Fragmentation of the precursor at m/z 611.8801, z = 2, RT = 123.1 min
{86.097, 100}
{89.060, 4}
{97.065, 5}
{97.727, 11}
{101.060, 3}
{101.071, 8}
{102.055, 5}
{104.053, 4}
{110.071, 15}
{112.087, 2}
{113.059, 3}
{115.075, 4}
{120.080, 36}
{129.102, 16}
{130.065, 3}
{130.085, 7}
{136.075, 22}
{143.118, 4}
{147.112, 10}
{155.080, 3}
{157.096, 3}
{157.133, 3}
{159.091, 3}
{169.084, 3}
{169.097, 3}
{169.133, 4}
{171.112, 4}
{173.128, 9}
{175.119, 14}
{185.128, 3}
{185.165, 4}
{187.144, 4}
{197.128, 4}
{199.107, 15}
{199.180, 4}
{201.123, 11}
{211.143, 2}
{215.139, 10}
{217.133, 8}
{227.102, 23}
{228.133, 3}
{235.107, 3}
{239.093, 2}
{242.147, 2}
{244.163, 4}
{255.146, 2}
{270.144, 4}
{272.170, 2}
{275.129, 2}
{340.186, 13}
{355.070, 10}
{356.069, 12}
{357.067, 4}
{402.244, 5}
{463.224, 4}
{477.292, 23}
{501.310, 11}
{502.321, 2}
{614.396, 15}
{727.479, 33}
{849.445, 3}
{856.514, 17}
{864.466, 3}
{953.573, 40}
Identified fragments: y1 175.119; y3 402.244; y4 501.310; y5 614.396; y6 727.479; y7 856.514; y8 953.573; y8++ 477.292; b2 157.096; a2 129.102; int(GI-CO) 143.118; int(GI) 171.112; int(PE-CO) 199.107; int(IP) 211.143; int(PE) 227.102; int(VQ) 228.133; int(IPE) 340.186; imm. L/I 86.097; imm. Q 101.071; imm. E 102.055; imm. R-NH3 112.087
Possible peptides: {"VGIPELIVQVR": "firm"}
Modified residues: none; Elemental formula: C56H99N15O15; Share of listed intensity explained: 58%; Backbone bonds with an ion: 8 of 10; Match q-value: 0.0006; Neutral mass: 1221.746 Da

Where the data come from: Organism: Mus musculus. The sample: material: whole brain; genotype: microglia-specific Grb2 knockout (Cx3cr1-Cre Grb2 fl/fl); health: hydrocephalus. Enzymatic digestion was performed using trypsin. Measured on Q Exactive Plus (HCD).